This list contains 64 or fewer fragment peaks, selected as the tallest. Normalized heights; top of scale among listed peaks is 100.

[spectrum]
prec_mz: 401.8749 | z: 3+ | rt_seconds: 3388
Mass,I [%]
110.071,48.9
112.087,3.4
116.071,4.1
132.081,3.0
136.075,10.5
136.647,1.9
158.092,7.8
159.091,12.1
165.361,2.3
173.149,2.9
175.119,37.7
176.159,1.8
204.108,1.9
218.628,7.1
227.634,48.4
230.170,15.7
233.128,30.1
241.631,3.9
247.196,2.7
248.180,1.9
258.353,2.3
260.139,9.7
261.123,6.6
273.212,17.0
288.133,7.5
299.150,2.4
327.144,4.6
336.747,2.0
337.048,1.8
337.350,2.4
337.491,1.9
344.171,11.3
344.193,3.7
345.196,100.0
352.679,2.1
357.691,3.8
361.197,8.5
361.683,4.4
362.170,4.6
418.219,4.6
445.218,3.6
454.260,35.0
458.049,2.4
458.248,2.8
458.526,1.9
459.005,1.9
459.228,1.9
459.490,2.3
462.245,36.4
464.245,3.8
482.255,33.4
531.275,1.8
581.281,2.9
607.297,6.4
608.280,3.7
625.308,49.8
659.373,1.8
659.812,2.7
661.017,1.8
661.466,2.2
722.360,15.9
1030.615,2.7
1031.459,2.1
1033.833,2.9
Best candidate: (+229.16)-DHPYTWR
Confidence: high, 99%
Modifications: a TMT 6/10/11-plex tag on the N-terminus
Elemental formula: C53[13C]4H79N14[15N]O14
Intensity explained: 76%
Taxon: Mus musculus
Stretches of unproven order: none
Explained peaks: b1 345.196, y4 625.308, imm. H 110.071, y1 175.119, y3 462.245, a2 454.260, b2 482.255, PY-CO internal 233.128, y5 722.360, tag ion 230.170, imm. W 159.091, y2-NH3 344.171, imm. Y 136.075, TW-CO internal 260.139, y2 361.197, y1-NH3 158.092, TW internal 288.133, PY internal 261.123, y4-H2O 607.297, PYT internal 362.170, y5++ 361.683, b2++ 241.631, b2-H2O 464.245, y4-NH3 608.280, y3-NH3 445.218, imm. R-NH3 112.087, y5-H2O++ 352.679

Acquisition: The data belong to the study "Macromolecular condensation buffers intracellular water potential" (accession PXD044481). In terms of species, the sample is from Mus musculus. Primary mouse lung fibroblasts were adapted for two weeks to different temperatures and medium osmolarities to study proteome and phosphoproteome adaptation to changes in water potential. Ten samples (five conditions in duplicate) were TMT-labelled, pooled and fractionated. Sample details: material: primary lung fibroblasts; tmt channels: control, hypoosmotic, hyperosmotic, low temperature, high temperature (duplicates) mixed in one run. Protease: trypsin. Acquisition details: instrument Q Exactive, fragmentation HCD.